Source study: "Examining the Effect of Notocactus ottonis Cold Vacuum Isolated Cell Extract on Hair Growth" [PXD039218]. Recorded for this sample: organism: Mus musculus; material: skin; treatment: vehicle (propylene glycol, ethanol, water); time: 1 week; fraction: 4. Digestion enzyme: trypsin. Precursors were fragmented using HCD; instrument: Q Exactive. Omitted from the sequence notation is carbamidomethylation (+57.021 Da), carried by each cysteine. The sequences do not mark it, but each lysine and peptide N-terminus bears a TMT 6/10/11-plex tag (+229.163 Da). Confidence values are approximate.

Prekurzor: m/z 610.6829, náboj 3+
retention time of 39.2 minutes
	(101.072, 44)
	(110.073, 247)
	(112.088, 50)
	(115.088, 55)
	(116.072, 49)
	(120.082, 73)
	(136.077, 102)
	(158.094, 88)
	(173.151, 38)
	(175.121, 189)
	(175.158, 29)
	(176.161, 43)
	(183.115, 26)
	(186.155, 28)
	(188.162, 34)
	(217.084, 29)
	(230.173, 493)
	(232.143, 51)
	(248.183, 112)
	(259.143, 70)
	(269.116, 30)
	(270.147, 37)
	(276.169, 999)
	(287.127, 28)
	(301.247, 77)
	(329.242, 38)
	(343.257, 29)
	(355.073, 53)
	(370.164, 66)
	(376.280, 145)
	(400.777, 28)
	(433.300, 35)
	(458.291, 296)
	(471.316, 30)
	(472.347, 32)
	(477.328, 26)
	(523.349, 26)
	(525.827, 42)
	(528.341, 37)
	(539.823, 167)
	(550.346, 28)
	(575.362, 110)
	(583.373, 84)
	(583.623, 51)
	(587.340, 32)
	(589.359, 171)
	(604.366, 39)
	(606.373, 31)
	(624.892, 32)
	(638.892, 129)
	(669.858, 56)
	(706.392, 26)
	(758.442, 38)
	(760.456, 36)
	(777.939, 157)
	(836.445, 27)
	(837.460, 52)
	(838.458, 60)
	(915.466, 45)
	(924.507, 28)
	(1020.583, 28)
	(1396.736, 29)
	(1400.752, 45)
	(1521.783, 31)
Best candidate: VNKDYVVYDTR
Assignment confidence: high, 99%
Modifications: only the fixed ones
Error: +9.8 ppm
Intensity explained: 58%
Backbone bonds with an ion: 8 of 10
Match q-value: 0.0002
Protein: Titin (Ttn, A2ASS6)
Position in protein: 31078-31088
Residues whose order the peaks leave open: N2-K3, Y8-D9
Annotated peaks:
175.121  y1 +R
276.169  y2 +T
915.466  y7
329.242  b1 +V
400.777  b3²⁺ +NK
458.291  b4²⁺ +D
539.823  b5²⁺ +Y
589.359  b6²⁺ +V
638.892  b7²⁺ +V
777.939  b9²⁺ +YD
158.094  y1-NH3
259.143  y2-NH3
301.247  a1
217.084  internal DT
587.340  internal NKD
112.088  immonium R-NH3
136.077  immonium Y
230.173  cleaved tag